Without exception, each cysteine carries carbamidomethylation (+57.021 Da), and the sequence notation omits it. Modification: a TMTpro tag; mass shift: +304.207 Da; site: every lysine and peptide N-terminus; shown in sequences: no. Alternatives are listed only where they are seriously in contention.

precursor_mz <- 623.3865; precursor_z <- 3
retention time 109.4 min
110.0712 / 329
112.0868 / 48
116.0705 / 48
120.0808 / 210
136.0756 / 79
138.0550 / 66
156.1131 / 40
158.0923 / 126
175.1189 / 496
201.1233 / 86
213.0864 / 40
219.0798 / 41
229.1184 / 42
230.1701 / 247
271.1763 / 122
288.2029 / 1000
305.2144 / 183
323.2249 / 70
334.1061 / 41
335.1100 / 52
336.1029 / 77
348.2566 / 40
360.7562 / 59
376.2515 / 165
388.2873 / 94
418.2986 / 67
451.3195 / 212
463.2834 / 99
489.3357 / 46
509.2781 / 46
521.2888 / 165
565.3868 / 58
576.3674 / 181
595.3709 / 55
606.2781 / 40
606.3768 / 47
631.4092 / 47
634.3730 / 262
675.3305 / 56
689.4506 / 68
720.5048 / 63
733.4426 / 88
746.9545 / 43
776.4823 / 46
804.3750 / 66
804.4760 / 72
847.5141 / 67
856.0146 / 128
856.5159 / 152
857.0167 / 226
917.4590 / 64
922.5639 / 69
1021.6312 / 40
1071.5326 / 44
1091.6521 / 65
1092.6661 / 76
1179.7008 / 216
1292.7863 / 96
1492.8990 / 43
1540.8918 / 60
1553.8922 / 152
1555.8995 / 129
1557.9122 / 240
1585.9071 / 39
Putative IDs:
  ASLISAVSDKLR (confident)
Formula: C70[13C]14H148N18[15N]4O24
Theoretical neutral mass: 1867.1388 Da
Source protein: Tumor susceptibility gene 101 protein (TSG101, Q99816)
Protein positions: 228-239
Organism: Homo sapiens
Peak identities: 175.1189 [y1], 288.2029 [y2], 720.5048 [y3], 360.7562 [y3^2], 922.5639 [y5], 1021.6312 [y6], 1092.6661 [y7], 1179.7008 [y8], 1292.7863 [y9], 1492.8990 [y11], 746.9545 [y11^2], 376.2515 [b1], 463.2834 [b2], 576.3674 [b3], 689.4506 [b4], 776.4823 [b5], 847.5141 [b6], 158.0923 [y1-17], 271.1763 [y2-17], 348.2566 [a1], 201.1233 [internal SL], 112.0868 [Imm-R-17], 305.2144 [whole tag]

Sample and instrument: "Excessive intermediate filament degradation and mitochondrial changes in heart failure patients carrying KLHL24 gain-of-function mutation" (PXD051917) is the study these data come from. Biological source: Homo sapiens. Proteins were digested with trypsin. Note that the data were acquired on Orbitrap Exploris 480 with HCD fragmentation.